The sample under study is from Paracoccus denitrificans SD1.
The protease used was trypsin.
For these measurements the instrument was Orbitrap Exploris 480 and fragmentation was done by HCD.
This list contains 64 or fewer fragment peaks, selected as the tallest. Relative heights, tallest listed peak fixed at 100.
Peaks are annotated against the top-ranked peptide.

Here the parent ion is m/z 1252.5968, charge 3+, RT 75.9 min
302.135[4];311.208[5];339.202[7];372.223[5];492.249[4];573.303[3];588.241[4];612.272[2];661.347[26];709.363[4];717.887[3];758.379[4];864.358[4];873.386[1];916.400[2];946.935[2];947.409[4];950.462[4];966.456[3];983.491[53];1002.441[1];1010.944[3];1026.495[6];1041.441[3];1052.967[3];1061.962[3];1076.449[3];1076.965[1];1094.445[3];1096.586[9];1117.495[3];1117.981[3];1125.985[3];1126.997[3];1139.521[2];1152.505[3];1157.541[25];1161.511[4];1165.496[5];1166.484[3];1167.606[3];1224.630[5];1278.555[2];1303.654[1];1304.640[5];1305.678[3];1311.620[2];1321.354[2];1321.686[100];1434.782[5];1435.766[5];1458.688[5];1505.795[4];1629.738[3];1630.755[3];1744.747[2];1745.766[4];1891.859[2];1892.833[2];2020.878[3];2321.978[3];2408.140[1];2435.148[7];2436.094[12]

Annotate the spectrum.
- 372.223: y3 +PQK
- 573.303: y5 +NS
- 758.379: y7 +GQ
- 983.491: y9 +PQ
- 492.249: y9 2+
- 1096.586: y10 +L
- 1167.606: y11 +A
- 1224.630: y12 +G
- 1321.686: y13 +P
- 661.347: y13 2+
- 1434.782: y14 +L
- 717.887: y14 2+
- 1505.795: y15 +A
- 709.363: b8
- 1026.495: b11 +PGY
- 1157.541: b12 +M
- 1311.620: b14 +PG
- 1458.688: b15 +F
- 1629.738: b17 +GN
- 1744.747: b18 +D
- 1891.859: b19 +F
- 2020.878: b20 +E
- 1010.944: b20 2+
- 1125.985: b22 2+ +TE
- 2321.978: b23 +A
- 1161.511: b23 2+
- 966.456: y9-NH3
- 1303.654: y13-H2O
- 1304.640: y13-NH3
- 1139.521: b12-H2O
- 1002.441: b20-NH3 2+
- 1052.967: b21-NH3 2+
- 1117.495: b22-NH3 2+
- 1152.505: b23-H2O 2+
- 302.135: TEA internal
- 339.202: LPQ internal
- 588.241: PGFGND internal
- 612.272: PQGQNS internal

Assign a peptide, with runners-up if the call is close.
AAVATGTHPGYMPGFGNDFETEALPGALPQGQNSPQK
How sure: 99%